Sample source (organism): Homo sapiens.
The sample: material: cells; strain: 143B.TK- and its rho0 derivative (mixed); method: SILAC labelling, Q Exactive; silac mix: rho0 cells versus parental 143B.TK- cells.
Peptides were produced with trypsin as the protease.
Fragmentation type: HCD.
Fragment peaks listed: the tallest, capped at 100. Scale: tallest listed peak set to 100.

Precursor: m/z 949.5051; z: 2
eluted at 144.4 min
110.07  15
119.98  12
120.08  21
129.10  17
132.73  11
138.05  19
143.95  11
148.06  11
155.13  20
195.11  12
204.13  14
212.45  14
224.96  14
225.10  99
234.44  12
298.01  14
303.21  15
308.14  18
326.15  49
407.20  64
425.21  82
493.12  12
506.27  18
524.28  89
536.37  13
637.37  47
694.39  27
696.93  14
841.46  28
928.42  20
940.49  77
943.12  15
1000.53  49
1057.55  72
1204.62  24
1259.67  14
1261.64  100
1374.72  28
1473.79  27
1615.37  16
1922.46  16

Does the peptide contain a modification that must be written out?
No modification to report.

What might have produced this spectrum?
SHTVVIGFGPSELQELGK, 99%

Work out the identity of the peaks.
- 204.13: y2
- 1000.53: y9
- 1057.55: y10
- 1204.62: y11
- 1261.64: y12
- 1374.72: y13
- 1473.79: y14
- 225.10: b2
- 326.15: b3
- 425.21: b4
- 524.28: b5
- 637.37: b6
- 694.39: b7
- 841.46: b8
- 129.10: y1-H2O
- 308.14: b3-H2O
- 407.20: b4-H2O
- 506.27: b5-H2O
- 940.49: prec-H2O²⁺
- 110.07: Imm-H
- 120.08: Imm-F

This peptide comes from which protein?
Outer kinetochore KNL1 complex subunit KNL1 (KNL1, Q8NG31), residues 793 to 810.

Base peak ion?
The m/z 1261.64 peak is y12, meaning the last 12 residues (GFGPSELQELGK), charge 1+.

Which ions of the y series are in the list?
y2, y9, y10, y11, y12, y13 and y14.

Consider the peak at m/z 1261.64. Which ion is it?
At m/z 1261.64 the ion is y12, which denotes the last 12 residues (GFGPSELQELGK), charge 1+.